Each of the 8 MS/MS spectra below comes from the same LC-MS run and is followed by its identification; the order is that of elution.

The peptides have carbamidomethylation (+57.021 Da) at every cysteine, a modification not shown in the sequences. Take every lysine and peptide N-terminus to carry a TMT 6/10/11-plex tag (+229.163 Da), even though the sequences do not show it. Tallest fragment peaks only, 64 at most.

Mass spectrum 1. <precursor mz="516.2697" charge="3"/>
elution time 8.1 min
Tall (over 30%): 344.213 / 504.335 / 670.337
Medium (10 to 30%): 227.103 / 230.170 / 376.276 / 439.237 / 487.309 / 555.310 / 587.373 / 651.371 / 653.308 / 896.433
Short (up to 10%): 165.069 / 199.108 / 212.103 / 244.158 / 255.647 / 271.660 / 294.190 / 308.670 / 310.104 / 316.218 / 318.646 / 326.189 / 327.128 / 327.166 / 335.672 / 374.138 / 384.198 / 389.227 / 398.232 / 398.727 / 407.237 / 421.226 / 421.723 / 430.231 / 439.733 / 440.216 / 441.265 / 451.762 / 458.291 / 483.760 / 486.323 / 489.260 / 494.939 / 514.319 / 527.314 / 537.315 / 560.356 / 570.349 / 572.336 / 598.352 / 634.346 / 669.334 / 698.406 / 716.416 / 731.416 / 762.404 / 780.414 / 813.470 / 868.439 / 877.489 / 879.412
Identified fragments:
376.276	y1 +K
504.335	y2 +Q
651.371	y3 +M[Oxidation]
326.189	y3++
780.414	y4 +E
439.237	y5++ +P
344.213	b1 +N
441.265	b2 +P
555.310	b3 +N
670.337	b4 +D
896.433	b6 +PE
486.323	y2-H2O
487.309	y2-NH3
244.158	y2-NH3++
587.373	y3-CH4SO
634.346	y3-NH3
294.190	y3-CH4SO++
716.416	y4-CH4SO
762.404	y4-H2O
813.470	y5-CH4SO
407.237	y5-CH4SO++
430.231	y5-H2O++
653.308	b4-NH3
879.412	b6-NH3
316.218	a1
527.314	a3
868.439	a6
494.939	precursor-CH4SO+++
199.108	int PE-CO
212.103	int PN
227.103	int PE
327.128	int PND
374.138	int PEM[Oxidation]
230.170	whole tag
Likeliest peptide: NPNDPEM[Oxidation]QK - 99%

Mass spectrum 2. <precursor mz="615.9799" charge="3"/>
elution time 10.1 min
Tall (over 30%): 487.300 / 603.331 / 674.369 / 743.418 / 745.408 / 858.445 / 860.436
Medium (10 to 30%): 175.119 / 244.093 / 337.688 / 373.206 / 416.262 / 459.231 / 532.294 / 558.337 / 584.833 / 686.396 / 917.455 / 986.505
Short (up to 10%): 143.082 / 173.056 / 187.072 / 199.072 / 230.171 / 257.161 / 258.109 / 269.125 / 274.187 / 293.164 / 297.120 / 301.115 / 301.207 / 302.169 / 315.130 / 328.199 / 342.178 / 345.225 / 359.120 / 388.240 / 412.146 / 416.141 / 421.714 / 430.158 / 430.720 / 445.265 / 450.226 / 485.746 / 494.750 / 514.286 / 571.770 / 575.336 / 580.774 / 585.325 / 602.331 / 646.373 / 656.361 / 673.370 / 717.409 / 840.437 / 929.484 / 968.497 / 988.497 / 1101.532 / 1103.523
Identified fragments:
175.119	y1 +R
274.187	y2 +V
345.225	y3 +A
416.262	y4 +A
487.300	y5 +A
558.337	y6 +A
686.396	y8 +AG
743.418	y9 +G
858.445	y10 +D
929.484	y11 +A
986.505	y12 +G
1101.532	y13 +D
301.207	b1 +A
388.240	b2 +S
445.265	b3 +G
532.294	b4 +S
603.331	b5 +A
674.369	b6 +A
745.408	b7 +A
860.436	b8 +D
917.455	b9 +G
988.497	b10 +A
1103.523	b11 +D
257.161	y2-NH3
328.199	y3-NH3
840.437	y10-H2O
968.497	y12-H2O
514.286	b4-H2O
585.325	b5-H2O
656.361	b6-H2O
575.336	a5
646.373	a6
717.409	a7
143.082	int AA
173.056	int DG
187.072	int AD
244.093	int ADG
258.109	int AAD
301.115	int GADG
315.130	int AADG
359.120	int DGAD
230.171	whole tag
Likeliest peptide: ASGSAAADGADGAGAAAAVR - 99%

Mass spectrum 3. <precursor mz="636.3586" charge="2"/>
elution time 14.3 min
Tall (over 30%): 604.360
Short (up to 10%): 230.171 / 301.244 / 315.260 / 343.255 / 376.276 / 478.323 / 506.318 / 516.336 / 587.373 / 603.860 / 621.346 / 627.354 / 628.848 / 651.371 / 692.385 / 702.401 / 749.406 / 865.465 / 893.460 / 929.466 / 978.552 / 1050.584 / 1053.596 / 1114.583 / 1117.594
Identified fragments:
376.276	y1 +K
651.371	y4 +AGM[Oxidation]
929.466	y6 +YD
343.255	b1 +I
506.318	b2 +Y
621.346	b3 +D
692.385	b4 +A
749.406	b5 +G
516.336	y3-CH4SO
587.373	y4-CH4SO
702.401	y5-CH4SO
865.465	y6-CH4SO
315.260	a1
478.323	a2
604.360	precursor-CH4SO++
627.354	precursor-H2O++
230.171	whole tag
Likeliest peptide: IYDAGM[Oxidation]K - 99%

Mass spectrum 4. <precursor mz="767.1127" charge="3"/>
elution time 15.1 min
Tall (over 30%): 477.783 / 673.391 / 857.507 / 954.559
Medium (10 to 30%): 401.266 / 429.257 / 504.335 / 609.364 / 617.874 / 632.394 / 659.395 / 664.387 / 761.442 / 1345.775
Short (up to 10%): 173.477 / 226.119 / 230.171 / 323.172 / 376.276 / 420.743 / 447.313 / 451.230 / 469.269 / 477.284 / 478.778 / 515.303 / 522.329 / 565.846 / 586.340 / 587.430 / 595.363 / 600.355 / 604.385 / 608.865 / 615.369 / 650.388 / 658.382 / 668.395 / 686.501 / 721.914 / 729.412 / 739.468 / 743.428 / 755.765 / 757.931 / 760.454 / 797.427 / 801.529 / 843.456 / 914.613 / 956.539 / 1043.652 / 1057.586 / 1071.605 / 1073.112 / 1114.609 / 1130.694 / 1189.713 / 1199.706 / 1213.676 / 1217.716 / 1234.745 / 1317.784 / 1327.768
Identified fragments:
376.276	y1 +K
447.313	y2 +A
504.335	y3 +G
632.394	y4 +Q
760.454	y5 +Q
857.507	y6 +P
429.257	y6++
954.559	y7 +P
477.783	y7++
587.430	b1 +K
686.501	b2 +V
801.529	b3 +D
401.266	b3++
914.613	b4 +L
1043.652	b5 +E
522.329	b5++
1130.694	b6 +S
565.846	b6++
1217.716	b7 +S
609.364	b7++
1345.775	b8 +Q
673.391	b8++
721.914	b9++ +P
615.369	y4-NH3
743.428	y5-NH3
420.743	y6-NH3++
469.269	y7-NH3++
1199.706	b7-H2O
600.355	b7-H2O++
1327.768	b8-H2O
664.387	b8-H2O++
1317.784	a8
761.442	precursor-NH3+++
226.119	int QP
323.172	int QPP
451.230	int QPPQ
230.171	whole tag
Likeliest peptide: KVDLESSQPPQQGAK - 99%

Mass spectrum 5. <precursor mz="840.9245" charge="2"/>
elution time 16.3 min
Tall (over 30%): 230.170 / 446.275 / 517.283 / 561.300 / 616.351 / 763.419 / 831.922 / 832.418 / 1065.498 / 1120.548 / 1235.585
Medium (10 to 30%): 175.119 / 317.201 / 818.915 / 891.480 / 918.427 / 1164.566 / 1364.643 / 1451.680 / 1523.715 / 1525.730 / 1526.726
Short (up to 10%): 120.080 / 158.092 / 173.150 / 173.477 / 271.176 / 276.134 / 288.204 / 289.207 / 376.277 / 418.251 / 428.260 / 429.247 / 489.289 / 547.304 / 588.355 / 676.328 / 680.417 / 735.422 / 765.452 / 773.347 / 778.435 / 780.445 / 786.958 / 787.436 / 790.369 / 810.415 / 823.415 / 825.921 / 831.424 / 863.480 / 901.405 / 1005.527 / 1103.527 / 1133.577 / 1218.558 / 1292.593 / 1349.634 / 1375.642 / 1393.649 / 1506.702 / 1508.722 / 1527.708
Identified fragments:
175.119	y1 +R
288.204	y2 +L
446.275	y4 +GT
561.300	y5 +D
676.328	y6 +D
790.369	y7 +N
918.427	y8 +Q
1065.498	y9 +F
1164.566	y10 +V
1364.643	y12 +EA
317.201	b1 +S
517.283	b3 +EA
616.351	b4 +V
763.419	b5 +F
891.480	b6 +Q
1005.527	b7 +N
1120.548	b8 +D
1235.585	b9 +D
1292.593	b10 +G
1393.649	b11 +T
158.092	y1-NH3
271.176	y2-NH3
428.260	y4-H2O
429.247	y4-NH3
773.347	y7-NH3
901.405	y8-NH3
1103.527	b8-NH3
1218.558	b9-NH3
1375.642	b11-H2O
289.207	a1
418.251	a2
489.289	a3
588.355	a4
735.422	a5
863.480	a6
831.922	precursor-H2O++
832.418	precursor-NH3++
276.134	int FQ
120.080	immonium F
230.170	whole tag
Likeliest peptide: SEAVFQNDDGTLR - 99%

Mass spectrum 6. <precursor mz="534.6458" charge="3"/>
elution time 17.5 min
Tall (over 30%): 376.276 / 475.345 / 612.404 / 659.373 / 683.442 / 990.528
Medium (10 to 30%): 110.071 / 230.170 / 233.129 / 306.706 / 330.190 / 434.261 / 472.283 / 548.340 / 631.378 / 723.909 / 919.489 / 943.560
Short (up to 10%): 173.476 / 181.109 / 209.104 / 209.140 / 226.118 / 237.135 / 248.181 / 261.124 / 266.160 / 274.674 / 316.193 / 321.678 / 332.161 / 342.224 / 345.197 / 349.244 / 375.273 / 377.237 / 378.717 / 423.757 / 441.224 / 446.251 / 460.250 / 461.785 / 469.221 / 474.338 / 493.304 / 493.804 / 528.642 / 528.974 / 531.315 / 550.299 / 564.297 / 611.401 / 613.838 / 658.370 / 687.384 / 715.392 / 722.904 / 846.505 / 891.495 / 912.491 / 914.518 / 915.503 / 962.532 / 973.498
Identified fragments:
376.276	y1 +K
475.345	y2 +V
612.404	y3 +H
306.706	y3++
683.442	y4 +A
342.224	y4++
846.505	y5 +Y
423.757	y5++
943.560	y6 +P
472.283	y6++
377.237	b1 +F
434.261	b2 +G
531.315	b3 +P
659.373	b4 +Q
919.489	b6 +PY
990.528	b7 +A
564.297	b8++ +H
973.498	b7-NH3
349.244	a1
631.378	a4
891.495	a6
962.532	a7
528.642	precursor-H2O+++
528.974	precursor-NH3+++
181.109	int AH-CO
209.104	int AH
209.140	int HV-CO
226.118	int PQ
233.129	int PY-CO
237.135	int HV
261.124	int PY
332.161	int PYA
469.221	int PYAH
110.071	immonium H
230.170	whole tag
Likeliest peptide: FGPQPYAHVK - 99%

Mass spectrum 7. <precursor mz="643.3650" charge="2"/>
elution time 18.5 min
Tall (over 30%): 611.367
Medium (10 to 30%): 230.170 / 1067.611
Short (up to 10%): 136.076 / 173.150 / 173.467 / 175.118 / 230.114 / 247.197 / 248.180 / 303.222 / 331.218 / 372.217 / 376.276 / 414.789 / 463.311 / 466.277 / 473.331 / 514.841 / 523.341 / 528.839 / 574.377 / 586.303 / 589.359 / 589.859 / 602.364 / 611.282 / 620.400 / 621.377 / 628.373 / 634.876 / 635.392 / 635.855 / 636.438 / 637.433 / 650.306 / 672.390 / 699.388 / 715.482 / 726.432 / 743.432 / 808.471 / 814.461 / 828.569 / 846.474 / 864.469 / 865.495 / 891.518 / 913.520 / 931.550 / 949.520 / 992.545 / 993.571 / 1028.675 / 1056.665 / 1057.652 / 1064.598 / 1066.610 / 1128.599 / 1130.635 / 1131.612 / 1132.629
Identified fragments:
376.276	y1 +K
523.341	y2 +F
636.438	y3 +I
808.471	y5 +GD
331.218	b1 +T
650.306	b4 +M[Oxidation]GD
891.518	y6-CH4SO
586.303	b4-CH4SO
699.388	b5-CH4SO
303.222	a1
611.367	precursor-CH4SO++
230.170	whole tag
Likeliest peptide: TM[Oxidation]GDIFK - 90%

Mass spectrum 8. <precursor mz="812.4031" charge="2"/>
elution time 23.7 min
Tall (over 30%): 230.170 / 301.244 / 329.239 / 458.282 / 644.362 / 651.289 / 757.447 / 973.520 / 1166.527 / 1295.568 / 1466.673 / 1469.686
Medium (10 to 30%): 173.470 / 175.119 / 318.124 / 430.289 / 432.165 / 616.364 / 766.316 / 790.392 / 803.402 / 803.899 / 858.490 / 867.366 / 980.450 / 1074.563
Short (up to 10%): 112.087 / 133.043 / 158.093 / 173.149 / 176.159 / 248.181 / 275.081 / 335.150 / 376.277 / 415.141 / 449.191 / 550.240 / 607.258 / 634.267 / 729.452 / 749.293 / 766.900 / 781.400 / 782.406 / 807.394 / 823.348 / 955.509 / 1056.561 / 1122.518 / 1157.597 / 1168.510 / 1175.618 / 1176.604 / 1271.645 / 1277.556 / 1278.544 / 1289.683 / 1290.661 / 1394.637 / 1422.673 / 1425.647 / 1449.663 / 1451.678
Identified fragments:
175.119	y1 +R
335.150	y2 +C
449.191	y3 +N
550.240	y4 +T
651.289	y5 +T
766.316	y6 +D
867.366	y7 +T
980.450	y8 +L
1166.527	y9 +W
1295.568	y10 +E
329.239	b1 +V
458.282	b2 +E
644.362	b3 +W
757.447	b4 +L
858.490	b5 +T
973.520	b6 +D
1074.563	b7 +T
1175.618	b8 +T
158.093	y1-NH3
318.124	y2-NH3
432.165	y3-NH3
634.267	y5-NH3
749.293	y6-NH3
1277.556	y10-H2O
1278.544	y10-NH3
955.509	b6-H2O
1056.561	b7-H2O
1157.597	b8-H2O
1271.645	b9-H2O
301.244	a1
430.289	a2
616.364	a3
729.452	a4
803.402	precursor-H2O++
803.899	precursor-NH3++
275.081	int NC
112.087	immonium R-NH3
133.043	immonium C(cam)
230.170	whole tag
Likeliest peptide: VEWLTDTTNCR - 99%

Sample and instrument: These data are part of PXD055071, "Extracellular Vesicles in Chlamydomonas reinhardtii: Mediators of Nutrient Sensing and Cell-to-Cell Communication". The specimen is from Chlamydomonas reinhardtii. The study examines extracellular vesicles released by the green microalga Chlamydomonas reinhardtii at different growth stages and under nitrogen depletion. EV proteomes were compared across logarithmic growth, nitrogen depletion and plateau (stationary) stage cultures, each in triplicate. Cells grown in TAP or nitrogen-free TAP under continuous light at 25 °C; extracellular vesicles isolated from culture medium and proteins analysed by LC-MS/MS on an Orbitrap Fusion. The sample: material: extracellular vesicles from culture medium. Cleaved with trypsin. MS instrument: Orbitrap Fusion | fragmentation: HCD.